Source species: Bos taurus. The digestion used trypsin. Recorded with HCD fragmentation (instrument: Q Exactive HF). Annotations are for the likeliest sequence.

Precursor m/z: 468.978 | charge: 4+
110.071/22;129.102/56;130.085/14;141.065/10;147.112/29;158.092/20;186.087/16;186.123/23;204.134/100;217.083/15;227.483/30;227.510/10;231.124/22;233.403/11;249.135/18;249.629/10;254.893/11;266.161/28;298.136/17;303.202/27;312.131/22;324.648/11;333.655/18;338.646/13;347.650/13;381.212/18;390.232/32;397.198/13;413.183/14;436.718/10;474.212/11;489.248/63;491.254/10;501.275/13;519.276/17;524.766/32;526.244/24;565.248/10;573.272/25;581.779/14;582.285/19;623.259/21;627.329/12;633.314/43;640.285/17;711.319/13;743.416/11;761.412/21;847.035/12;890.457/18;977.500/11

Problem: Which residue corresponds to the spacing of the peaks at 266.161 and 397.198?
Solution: The spacing comes out at 131.037. That corresponds to methionine (M), residue mass 131.040.

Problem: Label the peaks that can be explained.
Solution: y1+ +K (147.112), y2+ +G (204.134), y3+ +V (303.202), y4+ +S (390.232), y5+ +E (519.276), y6+ +N (633.314), y7+ +K (761.412), y7++ (381.212), y8+ +E (890.457), y9+ +S (977.500), y9++ (489.248), y10++ +A (524.766), y11++ +N (581.779), b2+ +KH (266.161), b3+ +M (397.198), b4+ +E (526.244), b5+ +N (640.285), b6+ +A (711.319), b7++ +N (413.183), y1-H2O+ (129.102), y1-NH3+ (130.085), y2-H2O+ (186.123), y5-H2O+ (501.275), y7-H2O+ (743.416), y11-NH3++ (573.272), b2-NH3+ (249.135), b5-NH3+ (623.259), b5-NH3++ (312.131), b6-NH3++ (347.650), int. NA-CO (158.092), int. NA (186.087), int. SE (217.083), imm. H (110.071), y11++ iso1 (582.285)

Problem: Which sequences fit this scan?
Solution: KHMENANASEKNESVGK (very high)

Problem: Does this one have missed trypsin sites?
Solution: Yes, 2; the enzyme did not cut after K1 and K11.

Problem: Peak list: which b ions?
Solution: b2, b3, b4, b5, b6 and b7.

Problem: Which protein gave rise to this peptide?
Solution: LIM domain and actin binding 1 (LIMA1, A0A3Q1MSV9), residues 686 to 702.